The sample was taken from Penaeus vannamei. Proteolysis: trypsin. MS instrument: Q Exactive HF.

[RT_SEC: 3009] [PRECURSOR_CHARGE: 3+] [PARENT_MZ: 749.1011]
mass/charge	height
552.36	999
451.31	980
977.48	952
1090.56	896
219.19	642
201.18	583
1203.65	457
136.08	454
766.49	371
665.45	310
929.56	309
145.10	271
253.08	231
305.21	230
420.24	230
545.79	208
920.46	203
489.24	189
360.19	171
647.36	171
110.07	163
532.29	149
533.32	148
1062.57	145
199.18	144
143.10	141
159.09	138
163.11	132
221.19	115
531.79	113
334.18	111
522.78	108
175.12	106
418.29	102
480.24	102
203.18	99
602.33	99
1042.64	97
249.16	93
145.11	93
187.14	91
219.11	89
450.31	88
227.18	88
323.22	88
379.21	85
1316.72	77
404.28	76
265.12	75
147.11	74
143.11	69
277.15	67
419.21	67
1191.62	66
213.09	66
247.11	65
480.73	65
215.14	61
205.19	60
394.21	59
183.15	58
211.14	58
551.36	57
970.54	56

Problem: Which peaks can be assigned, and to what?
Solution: 552.36 (y2); 451.31 (y1); 977.48 (b7); 1090.56 (b8); 1203.65 (b9); 136.08 (imm Y); 766.49 (y4); 665.45 (y3); 929.56 (y5); 420.24 (b1); 920.46 (b6); 647.36 (b3); 533.32 (b2); 1062.57 (a8); 199.18 (internal II-CO); 1042.64 (y6); 249.16 (internal IY-CO); 187.14 (internal TI-CO); 227.18 (internal II); 265.12 (internal YT); 277.15 (internal IY); 247.11 (internal YT-H2O); 215.14 (internal TI)

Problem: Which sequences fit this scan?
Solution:
1) [iTRAQ8plex]-DINTGDGIIIYTITK[iTRAQ8plex] - 0.99

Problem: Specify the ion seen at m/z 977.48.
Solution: The m/z 977.48 peak is b7, meaning the first 7 residues (DINTGDG), charge 1+.

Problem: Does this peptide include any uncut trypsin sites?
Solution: Missed cleavages: none.

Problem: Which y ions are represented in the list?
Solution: y1, y2, y3, y4, y5 and y6.

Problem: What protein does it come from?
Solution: Proteasome subunit beta (C7M84_017290, A0A3R7SKK1), residues 204 to 218.